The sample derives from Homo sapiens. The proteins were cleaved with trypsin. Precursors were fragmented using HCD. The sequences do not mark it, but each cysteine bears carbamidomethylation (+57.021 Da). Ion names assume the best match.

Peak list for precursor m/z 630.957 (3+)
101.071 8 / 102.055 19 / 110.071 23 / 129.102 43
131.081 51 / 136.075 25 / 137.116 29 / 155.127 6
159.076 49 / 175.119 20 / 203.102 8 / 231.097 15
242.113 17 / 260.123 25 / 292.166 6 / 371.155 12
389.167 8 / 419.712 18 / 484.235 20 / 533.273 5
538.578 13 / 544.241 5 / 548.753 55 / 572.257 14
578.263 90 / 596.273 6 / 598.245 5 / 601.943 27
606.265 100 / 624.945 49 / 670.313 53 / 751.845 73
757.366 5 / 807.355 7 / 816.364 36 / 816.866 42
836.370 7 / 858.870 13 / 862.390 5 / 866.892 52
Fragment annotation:
y1+ +R: 175.119
y6++: 419.712
y7++ +E: 484.235
y8++ +E: 548.753
y9++ +N(deam): 606.265
y10++ +K: 670.313
y11++ +Y: 751.845
y12++ +E: 816.364
y13++ +T: 866.892
y13+++: 578.263
y14+++ +A: 601.943
b2+ +SA: 159.076
b3+ +T: 260.123
b4+ +E: 389.167
b14++: 858.870
y12-H2O++: 807.355
b3-H2O+: 242.113
b4-H2O+: 371.155
a2+: 131.081
parent-H2O+++: 624.945
int(TE-CO): 203.102
int(TE): 231.097
int(YK): 292.166
Imm-Q: 101.071
Imm-E: 102.055
Imm-Y: 136.075
y12++ M+1: 816.866
Putative IDs:
* SATEYKN(deam)EEYQRSER - 99%
Modifications: deamidation on N7
Formula: C78H119N23O32
Calculated mass: 1889.8391 Da
Explained intensity: 84%
Cleavages seen: 10 of 14
Protein: YTH domain-containing protein 1 (YTHDC1, Q96MU7)
Taxon: Homo sapiens
Observed mass: 1889.849 Da